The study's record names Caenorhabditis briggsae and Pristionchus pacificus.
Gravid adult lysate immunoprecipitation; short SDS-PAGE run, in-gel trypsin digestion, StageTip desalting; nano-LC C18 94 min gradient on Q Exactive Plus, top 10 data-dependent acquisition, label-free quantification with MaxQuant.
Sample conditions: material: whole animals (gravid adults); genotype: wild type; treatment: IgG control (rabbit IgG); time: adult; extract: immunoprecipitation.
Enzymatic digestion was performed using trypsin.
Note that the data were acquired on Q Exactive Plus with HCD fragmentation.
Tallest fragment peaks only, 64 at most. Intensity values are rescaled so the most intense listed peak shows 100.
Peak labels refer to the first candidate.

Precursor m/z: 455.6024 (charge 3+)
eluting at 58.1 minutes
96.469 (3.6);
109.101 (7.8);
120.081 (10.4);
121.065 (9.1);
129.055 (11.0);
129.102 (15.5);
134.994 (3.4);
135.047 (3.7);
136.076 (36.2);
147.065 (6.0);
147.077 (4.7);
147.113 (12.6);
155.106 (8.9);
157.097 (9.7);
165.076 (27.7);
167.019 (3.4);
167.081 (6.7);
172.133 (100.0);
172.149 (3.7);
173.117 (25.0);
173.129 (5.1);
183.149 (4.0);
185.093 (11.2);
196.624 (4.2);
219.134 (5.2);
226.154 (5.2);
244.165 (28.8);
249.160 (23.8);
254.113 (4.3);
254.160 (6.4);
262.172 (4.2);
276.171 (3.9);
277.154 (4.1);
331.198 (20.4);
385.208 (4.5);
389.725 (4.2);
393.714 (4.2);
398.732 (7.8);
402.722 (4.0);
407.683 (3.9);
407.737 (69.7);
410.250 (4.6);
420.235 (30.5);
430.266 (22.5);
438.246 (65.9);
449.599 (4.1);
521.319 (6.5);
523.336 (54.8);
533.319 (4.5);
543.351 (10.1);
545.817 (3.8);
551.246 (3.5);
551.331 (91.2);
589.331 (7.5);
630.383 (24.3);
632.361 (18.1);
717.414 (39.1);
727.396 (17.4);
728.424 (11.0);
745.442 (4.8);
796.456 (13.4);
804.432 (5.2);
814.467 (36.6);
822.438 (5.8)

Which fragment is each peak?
{"147.113": "y1+", "244.165": "y2+", "331.198": "y3+", "430.266": "y4+", "543.351": "y5+", "630.383": "y6+", "717.414": "y7+", "814.467": "y8+", "407.737": "y8++", "254.160": "b2+", "438.246": "b4+", "551.331": "b5+", "276.171": "b5++", "129.102": "y1-H2O+", "226.154": "y2-H2O+", "157.097": "y3-H2O++", "796.456": "y8-H2O+", "398.732": "y8-H2O++", "420.235": "b4-H2O+", "533.319": "b5-H2O+", "804.432": "b8-H2O+", "402.722": "b8-H2O++", "410.250": "a4+", "523.336": "a5+", "449.599": "precursor-H2O+++", "167.081": "internal PS-H2O", "185.093": "internal PS", "385.208": "internal SLPS"}

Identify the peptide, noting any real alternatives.
RPPSLPSSIVSPK
ID confidence: confident
Other possibilities: none found

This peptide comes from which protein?
Fibronectin type-III domain-containing protein (WBGene00107389, A0A8R1UDF7, Pristionchus pacificus), residues 2984 to 2996.